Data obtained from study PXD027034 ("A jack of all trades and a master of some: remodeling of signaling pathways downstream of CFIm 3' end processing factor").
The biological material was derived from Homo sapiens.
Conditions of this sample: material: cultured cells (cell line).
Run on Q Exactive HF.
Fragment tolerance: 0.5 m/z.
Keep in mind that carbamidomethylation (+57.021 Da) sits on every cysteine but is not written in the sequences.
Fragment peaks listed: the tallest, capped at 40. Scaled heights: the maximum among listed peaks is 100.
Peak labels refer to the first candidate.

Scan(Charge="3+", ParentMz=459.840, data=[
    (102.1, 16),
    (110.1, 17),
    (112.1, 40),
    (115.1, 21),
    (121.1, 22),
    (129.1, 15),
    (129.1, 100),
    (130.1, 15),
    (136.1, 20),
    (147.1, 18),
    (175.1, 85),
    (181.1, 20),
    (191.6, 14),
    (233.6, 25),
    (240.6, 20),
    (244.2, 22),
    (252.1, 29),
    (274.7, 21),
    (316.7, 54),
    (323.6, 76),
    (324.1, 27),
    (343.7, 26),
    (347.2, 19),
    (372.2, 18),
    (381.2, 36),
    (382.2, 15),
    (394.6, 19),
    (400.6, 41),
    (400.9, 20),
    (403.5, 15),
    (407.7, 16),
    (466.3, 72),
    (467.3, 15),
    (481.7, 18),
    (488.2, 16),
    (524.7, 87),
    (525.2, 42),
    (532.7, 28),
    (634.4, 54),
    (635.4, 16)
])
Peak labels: no assignments
Suggested sequence: unassigned
Precursor neutral mass: 1376.498 Da